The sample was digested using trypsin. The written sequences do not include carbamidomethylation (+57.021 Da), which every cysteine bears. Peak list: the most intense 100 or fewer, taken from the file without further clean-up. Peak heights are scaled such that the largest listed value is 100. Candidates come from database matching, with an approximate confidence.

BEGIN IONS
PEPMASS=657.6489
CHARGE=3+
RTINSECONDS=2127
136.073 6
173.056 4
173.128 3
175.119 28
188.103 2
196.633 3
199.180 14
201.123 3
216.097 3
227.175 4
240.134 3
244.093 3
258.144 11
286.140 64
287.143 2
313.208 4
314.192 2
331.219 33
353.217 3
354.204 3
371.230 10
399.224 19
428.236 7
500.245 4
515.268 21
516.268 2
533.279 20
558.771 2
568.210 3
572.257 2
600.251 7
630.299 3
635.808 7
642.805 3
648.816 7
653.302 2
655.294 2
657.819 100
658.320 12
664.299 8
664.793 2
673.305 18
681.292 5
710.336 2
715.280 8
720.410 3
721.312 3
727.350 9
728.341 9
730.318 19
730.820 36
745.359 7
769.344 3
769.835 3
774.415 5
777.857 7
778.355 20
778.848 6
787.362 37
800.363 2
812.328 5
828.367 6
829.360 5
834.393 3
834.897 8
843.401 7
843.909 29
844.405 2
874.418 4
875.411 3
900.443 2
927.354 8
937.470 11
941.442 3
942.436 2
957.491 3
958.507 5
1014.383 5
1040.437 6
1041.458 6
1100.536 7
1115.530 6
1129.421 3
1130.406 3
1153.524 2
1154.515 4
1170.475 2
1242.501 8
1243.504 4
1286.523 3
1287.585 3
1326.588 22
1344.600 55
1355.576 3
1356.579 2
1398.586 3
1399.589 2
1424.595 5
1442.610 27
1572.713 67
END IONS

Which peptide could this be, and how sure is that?
GDIIIDGGNSHFPDSN[Deamidated]RR (98%)

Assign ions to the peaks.
y1 (175.119), y2 (331.219), y4 (533.279), y6 (745.359), y11 (1287.585), y12 (1344.600), y13++ (730.318), y14 (1572.713), y15++ (843.401), b2 (173.056), b3 (286.140), b4 (399.224), y2-H2O (313.208), y2-NH3 (314.192), y3-H2O (428.236), y4-H2O (515.268), y5-H2O (630.299), y6-H2O (727.350), y7-H2O (874.418), y12-H2O (1326.588), y13-NH3 (1442.610), y13-H2O++ (721.312), y14-H2O++ (777.857), y15-H2O++ (834.393), y15-NH3++ (834.897), a3 (258.144), a4 (371.230), int. II-CO (199.180), int. II (227.175), b3 iso1 (287.143), y4-H2O iso1 (516.268)

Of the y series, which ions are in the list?
y1, y2, y4, y6, y11, y12, y13, y14 and y15.

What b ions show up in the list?
b2, b3 and b4.

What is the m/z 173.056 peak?
Peak at m/z 173.056, assigned b2: the first 2 residues (GD), charge 1+.

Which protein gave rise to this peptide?
6-phosphogluconate dehydrogenase, decarboxylating (SMACR_02832, A0A8S9A005), residues 97 to 114.